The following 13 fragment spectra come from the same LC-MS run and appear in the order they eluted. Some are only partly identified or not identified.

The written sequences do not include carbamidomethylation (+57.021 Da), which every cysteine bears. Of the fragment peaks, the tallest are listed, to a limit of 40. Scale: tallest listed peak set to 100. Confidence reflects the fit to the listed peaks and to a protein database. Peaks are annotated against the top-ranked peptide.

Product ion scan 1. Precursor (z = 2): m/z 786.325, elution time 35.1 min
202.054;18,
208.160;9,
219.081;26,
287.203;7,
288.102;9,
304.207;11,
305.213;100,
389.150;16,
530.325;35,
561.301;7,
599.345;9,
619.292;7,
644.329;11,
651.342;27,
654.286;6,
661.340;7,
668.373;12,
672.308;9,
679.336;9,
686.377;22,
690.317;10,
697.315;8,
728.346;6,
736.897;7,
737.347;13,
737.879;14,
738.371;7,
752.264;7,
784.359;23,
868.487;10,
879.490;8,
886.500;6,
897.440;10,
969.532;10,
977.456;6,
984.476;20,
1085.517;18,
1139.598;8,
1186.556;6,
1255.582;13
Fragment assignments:
208.160  y2
219.081  b2
287.203  y3-H2O
288.102  b3-H3PO4
305.213  y3
389.150  b4-H3PO4
530.325  y5
599.345  y6-H3PO4
686.377  y7-H3PO4
690.317  b7-H3PO4
697.315  y6
784.359  y7
886.500  y9-H3PO4
897.440  y8
984.476  y9
1085.517  y10
1186.556  y11
1255.582  y12-H3PO4
Proposed peptides:
  AM[+15.9949]S[+79.9663]TTSISS[+79.9663]PQPGK[+4.0251] (95%)
Neutral mass: 1570.635 Da
Order not fixed by the main ion series: A1-M2, P10-Q11, G13-K14

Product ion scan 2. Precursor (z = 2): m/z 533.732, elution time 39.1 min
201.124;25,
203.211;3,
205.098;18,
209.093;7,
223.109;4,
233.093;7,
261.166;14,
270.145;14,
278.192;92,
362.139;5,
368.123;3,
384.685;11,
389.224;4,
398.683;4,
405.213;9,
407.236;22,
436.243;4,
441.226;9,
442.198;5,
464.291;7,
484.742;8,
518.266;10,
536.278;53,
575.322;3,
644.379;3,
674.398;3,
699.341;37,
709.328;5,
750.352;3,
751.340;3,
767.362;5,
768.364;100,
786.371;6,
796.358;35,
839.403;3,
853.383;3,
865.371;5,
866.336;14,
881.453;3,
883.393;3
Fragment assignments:
201.124  b2
261.166  y2-NH3
270.145  b3-H3PO4
278.192  y2
368.123  b3
384.685  y6-H3PO4(2+)
389.224  y3-H2O
407.236  y3
441.226  y7-H3PO4(2+)
484.742  precursor-H3PO4(2+)
518.266  y4-H2O
536.278  y4
699.341  y5
768.364  y6-H3PO4
866.336  y6
881.453  y7-H3PO4
Proposed peptides:
  SLS[+79.9663]YEEPR[+6.0201] (99%)
Neutral mass: 1065.449 Da
Order not fixed by the main ion series: S1-L2, P7-R8

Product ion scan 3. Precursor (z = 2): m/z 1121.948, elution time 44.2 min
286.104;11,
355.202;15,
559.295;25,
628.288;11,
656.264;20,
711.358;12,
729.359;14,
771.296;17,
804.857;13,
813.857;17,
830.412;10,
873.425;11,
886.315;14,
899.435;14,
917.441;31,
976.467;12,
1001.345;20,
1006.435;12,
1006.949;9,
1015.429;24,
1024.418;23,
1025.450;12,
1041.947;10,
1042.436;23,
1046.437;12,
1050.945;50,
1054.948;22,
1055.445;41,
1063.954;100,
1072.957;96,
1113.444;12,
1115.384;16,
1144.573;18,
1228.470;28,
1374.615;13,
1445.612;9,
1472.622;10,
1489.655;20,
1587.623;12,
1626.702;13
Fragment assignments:
286.104  b3-H2O
355.202  y3
559.295  y5
656.264  b6
729.359  y7-H3PO4
771.296  b7
813.857  y15-H3PO4(2+)
830.412  y8-H3PO4
886.315  b8
917.441  y9-H3PO4
1001.345  b9
1015.429  y9
1055.445  y19-H2O(2+)
1072.957  precursor-H3PO4(2+)
1113.444  precursor-NH3(2+)
1115.384  b10
1144.573  y11-H3PO4
1228.470  b11
1374.615  y13-H3PO4
1472.622  y13
1489.655  y14-H3PO4
1587.623  y14
1626.702  y15-H3PO4
Proposed peptides:
  DSTSQHDDDNISTTS[+79.9663]GFSSR[+6.0201] (85%)
  DSTSQHDDDNISTT[+79.9663]SGFSSR[+6.0201] (10%)
These differ only in where the modification sits.
Neutral mass: 2241.881 Da
Order not fixed by the main ion series: D1-H6, S12-S15, G16-F17, S18-R20

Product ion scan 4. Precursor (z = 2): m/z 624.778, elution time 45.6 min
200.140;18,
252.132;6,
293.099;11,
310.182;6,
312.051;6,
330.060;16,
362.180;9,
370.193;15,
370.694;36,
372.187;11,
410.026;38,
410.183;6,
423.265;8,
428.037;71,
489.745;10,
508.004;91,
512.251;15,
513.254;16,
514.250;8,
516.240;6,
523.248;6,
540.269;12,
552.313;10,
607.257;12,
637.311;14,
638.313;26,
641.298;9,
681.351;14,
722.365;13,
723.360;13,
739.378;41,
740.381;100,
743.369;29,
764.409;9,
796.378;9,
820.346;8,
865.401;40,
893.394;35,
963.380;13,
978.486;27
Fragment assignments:
310.182  y2
423.265  y3
489.745  y8-H3PO4(2+)
540.269  y9-H3PO4(2+)
552.313  y4
681.351  y5
796.378  y6
865.401  y7-H3PO4
963.380  y7
978.486  y8-H3PO4
Proposed peptides:
  ATIS[+79.9663]DEEIER[+6.0201] (99%)
Neutral mass: 1247.541 Da
Order not fixed by the main ion series: A1-I3, E9-R10

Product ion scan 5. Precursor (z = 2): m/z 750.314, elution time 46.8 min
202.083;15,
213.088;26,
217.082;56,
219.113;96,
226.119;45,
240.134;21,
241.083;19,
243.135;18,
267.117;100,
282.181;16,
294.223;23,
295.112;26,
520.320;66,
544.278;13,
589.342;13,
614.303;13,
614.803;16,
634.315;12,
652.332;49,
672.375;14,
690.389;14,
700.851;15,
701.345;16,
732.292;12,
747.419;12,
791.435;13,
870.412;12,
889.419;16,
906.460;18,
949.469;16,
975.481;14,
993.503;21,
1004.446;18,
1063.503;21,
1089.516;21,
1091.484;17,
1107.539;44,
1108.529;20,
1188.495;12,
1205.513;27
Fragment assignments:
202.083  internal NS
217.082  internal DT
243.135  internal EL
267.117  a2
294.223  y2
295.112  b2
520.320  y4
589.342  y5-H3PO4
690.389  y6-H3PO4
791.435  y7-H3PO4
889.419  y7
906.460  y8-H3PO4
993.503  y9-H3PO4
1004.446  y8
1091.484  y9
1107.539  y10-H3PO4
1188.495  y10-NH3
1205.513  y10
Proposed peptides:
  YMNSDTTS[+79.9663]PELR[+6.0201] (98%)
Neutral mass: 1498.613 Da
Order not fixed by the main ion series: Y1-M2, T6-S8, P9-E10, L11-R12

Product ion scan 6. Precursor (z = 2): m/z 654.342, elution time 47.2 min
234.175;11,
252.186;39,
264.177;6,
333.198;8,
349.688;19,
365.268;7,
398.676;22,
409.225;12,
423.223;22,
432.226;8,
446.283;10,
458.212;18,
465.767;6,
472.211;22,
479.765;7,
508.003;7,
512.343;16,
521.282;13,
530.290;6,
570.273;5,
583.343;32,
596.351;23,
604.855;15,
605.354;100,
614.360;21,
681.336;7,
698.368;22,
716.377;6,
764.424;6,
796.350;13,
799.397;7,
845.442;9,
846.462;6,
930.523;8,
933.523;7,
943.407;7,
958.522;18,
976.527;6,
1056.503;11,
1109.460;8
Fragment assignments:
234.175  y2-H2O
252.186  y2
264.177  b2
333.198  b3-H3PO4
349.688  b6-H3PO4(2+)
365.268  y3
398.676  b6(2+)
423.223  b7-H3PO4(2+)
446.283  b4-H3PO4
472.211  b7(2+)
479.765  b8-H3PO4(2+)
512.343  y4
530.290  b9-H3PO4(2+)
570.273  b9-H2O(2+)
583.343  b5-H3PO4
605.354  precursor-H3PO4(2+)
698.368  b6-H3PO4
764.424  y6
796.350  b6
845.442  b7-H3PO4
943.407  b7
958.522  b8-H3PO4
1056.503  b8
Proposed peptides:
  R[+6.0201]TS[+79.9663]IHDFLTK[+4.0251] (95%)
  R[+6.0201]T[+79.9663]SIHDFLTK[+4.0251] (5%)
These differ only in where the modification sits.
Neutral mass: 1306.669 Da
Order not fixed by the main ion series: R1-T2, S3-I4, H5-D6, T9-K10

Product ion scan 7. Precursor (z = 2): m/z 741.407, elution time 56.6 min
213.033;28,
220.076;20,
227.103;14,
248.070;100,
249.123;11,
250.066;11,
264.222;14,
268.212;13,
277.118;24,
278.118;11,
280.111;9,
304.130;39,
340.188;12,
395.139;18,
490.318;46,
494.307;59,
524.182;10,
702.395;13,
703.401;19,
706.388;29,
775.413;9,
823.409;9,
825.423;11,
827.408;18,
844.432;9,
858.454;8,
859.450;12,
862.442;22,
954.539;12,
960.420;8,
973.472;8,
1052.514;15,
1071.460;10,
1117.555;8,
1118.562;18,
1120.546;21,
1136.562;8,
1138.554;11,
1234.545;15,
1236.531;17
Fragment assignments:
954.539  y9-H3PO4
1052.514  y9
Proposed peptides:
  SK[+4.0251]PIPIMPAS[+79.9663]PQK[+4.0251] (50%)
  something else (50%)
Neutral mass: 1480.799 Da

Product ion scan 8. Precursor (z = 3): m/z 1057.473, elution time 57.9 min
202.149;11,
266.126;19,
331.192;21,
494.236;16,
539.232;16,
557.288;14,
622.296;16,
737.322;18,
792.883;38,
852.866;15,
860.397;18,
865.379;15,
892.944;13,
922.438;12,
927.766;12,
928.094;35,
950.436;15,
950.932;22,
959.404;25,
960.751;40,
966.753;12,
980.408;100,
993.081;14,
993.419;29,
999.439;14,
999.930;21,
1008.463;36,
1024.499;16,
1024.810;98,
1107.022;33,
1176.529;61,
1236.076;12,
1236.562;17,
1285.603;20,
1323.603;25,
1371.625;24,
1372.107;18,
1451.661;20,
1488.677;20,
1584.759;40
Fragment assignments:
202.149  b2-H3PO4
331.192  b3-H3PO4
557.288  y10(2+)
792.883  y15(2+)
860.397  b8-H3PO4
892.944  y17(2+)
1024.810  precursor-H3PO4(3+)
1107.022  y21(2+)
1236.076  y23(2+)
1285.603  y12
1371.625  y26(2+)
1488.677  b14-H3PO4
1584.759  y15
Proposed peptides:
  S[+79.9663]K[+4.0251]EGDVEEPTDDSLPTTGDAGGR[+6.0201]EPMEEK[+4.0251] (90%)
Neutral mass: 3169.397 Da
Order not fixed by the main ion series: S1-E3, G4-V6, P9-D12, S13-L14, P15-T17, G18-D19, A20-K29

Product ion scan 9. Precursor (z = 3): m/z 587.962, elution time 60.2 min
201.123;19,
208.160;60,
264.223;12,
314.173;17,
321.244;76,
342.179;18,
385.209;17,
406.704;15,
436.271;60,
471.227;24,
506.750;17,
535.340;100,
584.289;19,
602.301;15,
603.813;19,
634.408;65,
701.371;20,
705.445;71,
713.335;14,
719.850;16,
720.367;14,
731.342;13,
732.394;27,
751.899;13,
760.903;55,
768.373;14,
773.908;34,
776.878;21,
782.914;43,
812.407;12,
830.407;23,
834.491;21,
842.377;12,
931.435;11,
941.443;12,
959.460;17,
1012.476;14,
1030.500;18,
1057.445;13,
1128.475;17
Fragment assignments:
201.123  b2
208.160  y2
314.173  internal VVD
321.244  y3
385.209  internal AVVD
436.271  y4
535.340  y5
634.408  y6
701.371  b7-H3PO4
705.445  y7
732.394  y14-H3PO4(2+)
782.914  y15-H3PO4(2+)
830.407  b8-H3PO4
834.491  y8
959.460  b9-H3PO4
1030.500  b10-H3PO4
1128.475  b10
Proposed peptides:
  VTS[+79.9663]R[+6.0201]GPDEEAVVDLGK[+4.0251] (98%)
Neutral mass: 1760.864 Da
Order not fixed by the main ion series: V1-T2, S3-E8, G15-K16

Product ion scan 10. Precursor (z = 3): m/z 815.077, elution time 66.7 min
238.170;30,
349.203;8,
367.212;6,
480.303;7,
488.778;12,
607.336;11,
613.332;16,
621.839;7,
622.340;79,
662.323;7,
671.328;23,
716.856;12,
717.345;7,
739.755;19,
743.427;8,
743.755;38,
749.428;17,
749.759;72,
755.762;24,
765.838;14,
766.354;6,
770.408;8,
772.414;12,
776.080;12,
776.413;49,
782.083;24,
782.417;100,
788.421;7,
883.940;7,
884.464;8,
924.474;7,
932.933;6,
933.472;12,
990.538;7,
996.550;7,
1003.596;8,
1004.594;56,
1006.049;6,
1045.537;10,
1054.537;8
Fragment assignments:
238.170  y2
349.203  y3-H2O
367.212  y3
480.303  y4
488.778  b9-H3PO4(2+)
671.328  b12-H3PO4(2+)
782.417  precursor-H3PO4(3+)
883.940  b16-H3PO4(2+)
932.933  b16(2+)
933.472  b17-H3PO4(2+)
1004.594  y9
1054.537  b19-H3PO4(2+)
Proposed peptides:
  GR[+6.0201]LPNNS[+79.9663]SR[+6.0201]PST[+79.9663]PTINVLESK[+4.0251] (35%)
  GR[+6.0201]LPNNSS[+79.9663]R[+6.0201]PST[+79.9663]PTINVLESK[+4.0251] (30%)
  GR[+6.0201]LPNNS[+79.9663]SR[+6.0201]PS[+79.9663]TPTINVLESK[+4.0251] (10%)
  GR[+6.0201]LPNNSS[+79.9663]R[+6.0201]PS[+79.9663]TPTINVLESK[+4.0251] (10%)
  something else (15%)
These differ only in where the modification sits.
Neutral mass: 2442.209 Da

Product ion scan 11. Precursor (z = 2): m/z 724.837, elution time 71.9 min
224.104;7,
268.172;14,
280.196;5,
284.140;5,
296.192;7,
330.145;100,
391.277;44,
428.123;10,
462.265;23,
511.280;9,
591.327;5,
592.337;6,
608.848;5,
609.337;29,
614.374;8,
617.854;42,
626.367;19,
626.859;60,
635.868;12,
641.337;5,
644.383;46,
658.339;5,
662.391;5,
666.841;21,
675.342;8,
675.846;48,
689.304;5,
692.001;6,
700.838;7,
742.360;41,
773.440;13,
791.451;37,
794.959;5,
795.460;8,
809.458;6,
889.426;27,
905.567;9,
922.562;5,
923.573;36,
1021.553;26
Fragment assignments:
280.196  internal K[+4.0251]F
296.192  internal YK[+4.0251]
330.145  b3-H3PO4
391.277  y3
428.123  b3
462.265  b4-H3PO4
511.280  y8(2+)
609.337  b5-H3PO4
641.337  y10(2+)
644.383  y6-H3PO4
675.846  precursor-H3PO4(2+)
689.304  b5-H2O
742.360  y6
791.451  y7-H3PO4
889.426  y7
923.573  y8-H3PO4
1021.553  y8
Proposed peptides:
  S[+79.9663]PYK[+4.0251]FPSS[+79.9663]PLR[+6.0201] (90%)
  S[+79.9663]PYK[+4.0251]FPS[+79.9663]SPLR[+6.0201] (5%)
These differ only in where the modification sits.
Neutral mass: 1447.659 Da
Order not fixed by the main ion series: P2-Y3, P6-S8, P9-R11

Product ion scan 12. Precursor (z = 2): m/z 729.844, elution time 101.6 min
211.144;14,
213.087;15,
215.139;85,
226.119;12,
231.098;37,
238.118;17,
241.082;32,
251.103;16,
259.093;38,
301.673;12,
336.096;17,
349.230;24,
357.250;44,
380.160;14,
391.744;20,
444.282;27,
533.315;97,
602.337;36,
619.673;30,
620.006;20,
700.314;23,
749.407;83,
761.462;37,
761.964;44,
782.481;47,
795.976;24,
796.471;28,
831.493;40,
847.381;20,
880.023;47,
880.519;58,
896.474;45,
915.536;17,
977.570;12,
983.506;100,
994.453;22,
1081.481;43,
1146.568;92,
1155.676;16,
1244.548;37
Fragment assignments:
215.139  b2
251.103  internal YS
301.673  y6-H3PO4(2+)
349.230  y3
533.315  y5
602.337  y6-H3PO4
700.314  y6
749.407  y7-H3PO4
847.381  y7
896.474  y8-H3PO4
983.506  y9-H3PO4
994.453  y8
1081.481  y9
1146.568  y10-H3PO4
1244.548  y10
Proposed peptides:
  TLYSFFS[+79.9663]PSPAR[+6.0201] (99%)
Neutral mass: 1457.673 Da
Order not fixed by the main ion series: T1-L2, P8-S9, P10-R12

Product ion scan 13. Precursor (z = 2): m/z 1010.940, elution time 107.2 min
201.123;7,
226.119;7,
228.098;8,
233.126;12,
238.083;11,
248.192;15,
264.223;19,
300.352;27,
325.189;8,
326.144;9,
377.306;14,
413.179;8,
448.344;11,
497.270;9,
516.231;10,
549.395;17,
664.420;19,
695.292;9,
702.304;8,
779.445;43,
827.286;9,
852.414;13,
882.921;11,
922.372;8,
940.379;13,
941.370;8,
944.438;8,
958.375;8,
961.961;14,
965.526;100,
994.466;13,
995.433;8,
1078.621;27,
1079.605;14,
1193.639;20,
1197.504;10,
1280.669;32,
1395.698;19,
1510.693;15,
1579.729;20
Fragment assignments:
264.223  y2
326.144  b4-H2O
377.306  y3
413.179  b5-H3PO4
448.344  y4
549.395  y5
664.420  y6
779.445  y7
882.921  y16-H3PO4(2+)
958.375  b10-H3PO4
961.961  precursor-H3PO4(2+)
965.526  y8
1193.639  y10
1280.669  y11
1395.698  y12
Proposed peptides:
  GTGQS[+79.9663]DDSDIWDDTALIK[+4.0251] (90%)
  GT[+79.9663]GQSDDSDIWDDTALIK[+4.0251] (10%)
These differ only in where the modification sits.
Neutral mass: 2019.865 Da
Order not fixed by the main ion series: G1-D6, D9-I10, I17-K18

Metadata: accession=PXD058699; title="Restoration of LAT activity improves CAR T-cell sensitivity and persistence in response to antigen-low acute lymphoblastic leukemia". Source organism: Homo sapiens. Digested with trypsin. For these measurements the instrument was Q Exactive HF-X and fragmentation was done by HCD.